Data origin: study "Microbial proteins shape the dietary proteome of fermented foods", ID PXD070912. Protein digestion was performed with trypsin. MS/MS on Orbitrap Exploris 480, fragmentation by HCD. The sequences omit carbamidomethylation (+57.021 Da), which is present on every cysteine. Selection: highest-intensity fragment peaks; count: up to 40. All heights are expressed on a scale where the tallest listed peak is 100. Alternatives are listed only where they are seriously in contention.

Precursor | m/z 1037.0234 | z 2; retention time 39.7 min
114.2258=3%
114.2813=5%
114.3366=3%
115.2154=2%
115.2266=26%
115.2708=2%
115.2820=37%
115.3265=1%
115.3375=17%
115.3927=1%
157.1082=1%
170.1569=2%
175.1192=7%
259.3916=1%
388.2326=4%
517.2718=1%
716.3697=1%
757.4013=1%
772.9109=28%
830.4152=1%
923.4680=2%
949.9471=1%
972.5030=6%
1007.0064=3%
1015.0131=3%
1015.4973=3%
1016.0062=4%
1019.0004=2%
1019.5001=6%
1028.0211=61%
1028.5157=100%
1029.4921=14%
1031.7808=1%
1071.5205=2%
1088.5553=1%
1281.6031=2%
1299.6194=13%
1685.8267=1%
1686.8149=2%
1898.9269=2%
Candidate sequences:
  EVGQDIQSKAQDTREAAAR | confident, 99%
Formula: C83H141N29O33
Calculated mass: 2072.0247 Da
Precursor mass error: +3.7 ppm
Bonds covered: 9 of 18
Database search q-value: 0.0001
Observed mass: 2072.032 Da
Residues the ladder does not order: V2-Q4, Q7-K9, A10-D12, T13-R14
Peak labels:
157.1082 y1-H2O
175.1192 y1
388.2326 y4
517.2718 y5
716.3697 y13^2
757.4013 y7-NH3
772.9109 y14^2
830.4152 y15^2
949.9471 b18^2
972.5030 y18^2
1028.0211 prec-H2O^2
1028.5157 prec-NH3^2
1071.5205 y10-NH3
1088.5553 y10
1281.6031 b12-H2O
1299.6194 b12
1685.8267 b15
1898.9269 b18